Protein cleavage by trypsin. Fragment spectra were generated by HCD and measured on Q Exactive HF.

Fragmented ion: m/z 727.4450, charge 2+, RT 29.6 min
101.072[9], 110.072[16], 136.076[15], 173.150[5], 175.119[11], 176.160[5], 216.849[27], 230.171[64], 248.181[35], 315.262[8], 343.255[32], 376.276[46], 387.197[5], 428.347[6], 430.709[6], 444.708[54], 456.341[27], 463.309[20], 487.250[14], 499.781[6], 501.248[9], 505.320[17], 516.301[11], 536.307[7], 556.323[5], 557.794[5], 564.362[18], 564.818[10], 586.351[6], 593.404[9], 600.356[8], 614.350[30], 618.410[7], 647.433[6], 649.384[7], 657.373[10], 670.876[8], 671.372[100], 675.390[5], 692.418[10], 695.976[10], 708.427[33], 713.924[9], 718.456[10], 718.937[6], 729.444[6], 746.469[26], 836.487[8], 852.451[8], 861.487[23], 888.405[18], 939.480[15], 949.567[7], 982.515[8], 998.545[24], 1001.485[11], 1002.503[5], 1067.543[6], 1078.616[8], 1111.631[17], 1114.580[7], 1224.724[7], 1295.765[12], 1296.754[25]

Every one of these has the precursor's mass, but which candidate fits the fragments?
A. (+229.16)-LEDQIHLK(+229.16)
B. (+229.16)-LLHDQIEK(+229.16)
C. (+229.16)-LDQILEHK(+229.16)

B, (+229.16)-LLHDQIEK(+229.16). Number of matched b and y ions: 5 for A, 16 for B and 6 for C.

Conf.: firm
Peak identities: 101.072 -> Q immonium, 110.072 -> H immonium, 230.171 -> tag ion, 315.262 -> a1, 343.255 -> b1, 376.276 -> y1, 428.347 -> a2, 456.341 -> b2, 499.781 -> y6²⁺, 505.320 -> y2, 556.323 -> y7²⁺, 593.404 -> b3, 618.410 -> y3, 708.427 -> b4, 718.937 -> prec-NH3²⁺, 729.444 -> y4-NH3, 746.469 -> y4, 836.487 -> b5, 861.487 -> y5, 949.567 -> b6, 998.545 -> y6, 1078.616 -> b7, 1111.631 -> y7